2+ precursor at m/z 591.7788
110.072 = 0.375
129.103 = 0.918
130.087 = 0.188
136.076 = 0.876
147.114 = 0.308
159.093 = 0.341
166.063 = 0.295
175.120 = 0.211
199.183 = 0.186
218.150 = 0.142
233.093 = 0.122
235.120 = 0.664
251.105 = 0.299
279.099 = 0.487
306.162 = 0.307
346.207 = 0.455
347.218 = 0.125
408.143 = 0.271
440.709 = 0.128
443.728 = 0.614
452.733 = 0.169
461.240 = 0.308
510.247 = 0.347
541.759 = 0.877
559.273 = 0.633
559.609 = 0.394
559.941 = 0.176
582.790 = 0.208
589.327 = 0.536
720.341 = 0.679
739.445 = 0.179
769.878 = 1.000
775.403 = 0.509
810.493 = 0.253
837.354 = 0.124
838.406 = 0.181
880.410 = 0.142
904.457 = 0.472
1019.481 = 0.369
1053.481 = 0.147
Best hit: YDEWKDAGAK
Certainty: 99%
Calculated monoisotopic mass: 1181.5353 Da | Precursor mass error: +6.5 ppm | Matched intensity: 52% | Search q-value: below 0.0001 | Precursor neutral mass: 1181.543 Da | Residues whose order the peaks leave open: A7-G8
Fragment annotation: 129.103 y(1)-H2O; 130.087 y(1)-NH3; 136.076 immonium Y; 147.114 y(1); 159.093 immonium W; 218.150 y(2); 251.105 a(2); 279.099 b(2); 346.207 y(4); 408.143 b(3); 443.728 y(8)-H2O²⁺; 452.733 y(8)²⁺; 461.240 y(5); 510.247 y(9)²⁺; 589.327 y(6); 775.403 y(7); 837.354 b(6); 904.457 y(8); 1019.481 y(9)

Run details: This sample is of Acididesulfobacillus acetoxydans origin. Digestion enzyme: trypsin. Setup: Orbitrap Exploris 480, HCD.